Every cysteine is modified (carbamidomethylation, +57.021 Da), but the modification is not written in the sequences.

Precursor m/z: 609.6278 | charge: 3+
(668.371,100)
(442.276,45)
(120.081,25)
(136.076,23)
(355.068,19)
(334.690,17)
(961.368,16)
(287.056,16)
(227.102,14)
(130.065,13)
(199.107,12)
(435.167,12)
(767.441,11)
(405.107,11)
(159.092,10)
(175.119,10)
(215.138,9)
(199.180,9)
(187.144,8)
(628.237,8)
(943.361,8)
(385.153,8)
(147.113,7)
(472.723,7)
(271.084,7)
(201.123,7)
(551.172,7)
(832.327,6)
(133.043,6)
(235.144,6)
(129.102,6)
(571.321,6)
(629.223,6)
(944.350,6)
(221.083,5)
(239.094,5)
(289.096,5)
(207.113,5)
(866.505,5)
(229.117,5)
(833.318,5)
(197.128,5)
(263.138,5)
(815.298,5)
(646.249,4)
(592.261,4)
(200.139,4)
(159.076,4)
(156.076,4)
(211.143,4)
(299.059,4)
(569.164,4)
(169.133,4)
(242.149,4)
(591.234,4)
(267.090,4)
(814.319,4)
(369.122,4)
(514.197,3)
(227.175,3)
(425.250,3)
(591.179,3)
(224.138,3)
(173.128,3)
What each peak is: 133.043 imm(C(cam)), 159.092 imm(W), 169.133 int VP-CO, 175.119 y1, 197.128 int VP, 199.107 int PE-CO, 201.123 int EV-CO, 224.138 b2-H2O, 227.102 int PE, 229.117 int EV, 242.149 b2, 334.690 y6++, 385.153 b3-NH3, 405.107 int CED, 425.250 y4-NH3, 442.276 y4, 514.197 b4-NH3, 571.321 y5, 628.237 b5-H2O, 629.223 b5-NH3, 646.249 b5, 668.371 y6, 767.441 y7, 814.319 b6-H2O, 815.298 b6-NH3, 832.327 b6, 866.505 y8, 943.361 b7-H2O, 944.350 b7-NH3, 961.368 b7
Possible sequences: {"QLCEDWEVVPEPVAR": 0.99}
Modified residues: only the fixed ones; Elemental formula: C80H123N21O26S; Calculated monoisotopic mass: 1825.8669 Da; Error: -2.9 ppm; Explained intensity: 58%; Bonds covered: 9 of 14; Source protein: Deoxycytidine kinase (DCK, P27707); Position in protein: 43-57; Taxon: Homo sapiens; Neutral mass: 1825.862 Da

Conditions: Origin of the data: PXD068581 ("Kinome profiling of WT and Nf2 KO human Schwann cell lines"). The sample comes from Homo sapiens. Sample conditions: strain: hTERT ipn02.3 2lambda Schwann cell line; material: cultured Schwann cells; genotype: NF2 knockout; clone: NF2 knockout clone 3; medium: DMEM with 10% fetal bovine serum; extract: multiplexed kinase inhibitor bead (MIB) enrichment. Digestion was done with trypsin. MS instrument: Q Exactive HF | fragmentation: HCD.